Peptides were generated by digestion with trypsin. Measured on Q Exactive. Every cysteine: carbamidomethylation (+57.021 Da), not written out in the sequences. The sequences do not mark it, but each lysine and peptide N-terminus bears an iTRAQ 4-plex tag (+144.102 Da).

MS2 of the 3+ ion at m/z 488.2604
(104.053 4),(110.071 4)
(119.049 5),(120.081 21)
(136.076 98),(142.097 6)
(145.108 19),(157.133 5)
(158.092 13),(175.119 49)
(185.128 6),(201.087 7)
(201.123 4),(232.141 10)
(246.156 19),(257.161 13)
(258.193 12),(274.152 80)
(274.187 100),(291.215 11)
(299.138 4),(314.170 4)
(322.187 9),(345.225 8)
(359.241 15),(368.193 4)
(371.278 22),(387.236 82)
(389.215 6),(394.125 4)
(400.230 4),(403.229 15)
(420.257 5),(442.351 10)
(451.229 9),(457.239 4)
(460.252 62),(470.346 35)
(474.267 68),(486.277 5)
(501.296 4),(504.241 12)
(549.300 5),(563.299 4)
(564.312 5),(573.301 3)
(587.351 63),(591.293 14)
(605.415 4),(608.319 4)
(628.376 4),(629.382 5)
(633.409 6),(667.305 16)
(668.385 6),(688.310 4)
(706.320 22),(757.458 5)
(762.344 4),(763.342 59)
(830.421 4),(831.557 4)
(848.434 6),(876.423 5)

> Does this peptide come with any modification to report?
No modification to report.

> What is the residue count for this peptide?
The peptide is 12 residues long.

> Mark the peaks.
M immonium	104.053
cleaved tag	145.108
internal IA-CO	157.133
y1-NH3	158.092
y1	175.119
internal IA	185.128
internal AE	201.087
b1	232.141
y2-NH3	257.161
y2	274.187
internal IAE	314.170
b2	345.225
y3	403.229
y4-NH3	457.239
b3	460.252
y4	474.267
a4	563.299
y5	587.351
b4	591.293
b5-H2O	688.310
b5	706.320
y7	757.458
b6	763.342
a7	848.434
b7	876.423

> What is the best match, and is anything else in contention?
SLDMDGIIAEVR (99%)

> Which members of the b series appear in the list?
b1, b2, b3, b4, b5, b6 and b7.

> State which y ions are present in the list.
y1, y2, y3, y4, y5 and y7.